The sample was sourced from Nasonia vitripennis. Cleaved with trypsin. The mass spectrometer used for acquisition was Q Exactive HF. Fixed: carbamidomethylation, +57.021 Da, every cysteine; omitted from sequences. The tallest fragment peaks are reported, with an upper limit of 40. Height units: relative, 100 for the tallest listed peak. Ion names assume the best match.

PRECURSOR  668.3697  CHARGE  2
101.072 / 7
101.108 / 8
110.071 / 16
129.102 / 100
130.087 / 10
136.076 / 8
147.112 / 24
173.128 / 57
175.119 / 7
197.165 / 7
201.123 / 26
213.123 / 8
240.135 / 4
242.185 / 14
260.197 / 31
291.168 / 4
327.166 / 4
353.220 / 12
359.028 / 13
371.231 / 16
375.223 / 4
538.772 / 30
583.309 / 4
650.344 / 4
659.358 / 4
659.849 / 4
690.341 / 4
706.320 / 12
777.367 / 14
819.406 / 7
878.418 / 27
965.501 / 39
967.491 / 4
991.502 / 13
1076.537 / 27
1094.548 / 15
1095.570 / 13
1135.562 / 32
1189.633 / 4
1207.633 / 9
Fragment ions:
| m/z | ion |
|---|---|
| 101.072 | Q immonium |
| 101.108 | a1 |
| 110.071 | H immonium |
| 129.102 | y1-H2O |
| 130.087 | y1-NH3 |
| 147.112 | y1 |
| 242.185 | b2 |
| 260.197 | y2 |
| 353.220 | b3-H2O |
| 371.231 | b3 |
| 375.223 | y3 |
| 538.772 | b9 2+ |
| 583.309 | b5 |
| 659.358 | prec-H2O 2+ |
| 659.849 | prec-NH3 2+ |
| 706.320 | internal PDQHLD |
| 965.501 | y8 |
| 1076.537 | b9 |
| 1094.548 | y9 |
| 1207.633 | y10 |
Interpretation: KLEPDQHLDIK
How sure: confident
PTMs: none | Elemental formula: C59H98N16O19 | Theoretical neutral mass: 1334.7194 Da | Measured neutral mass: 1334.725 Da | Order not shown by the fragments: P4-D5, Q6-L8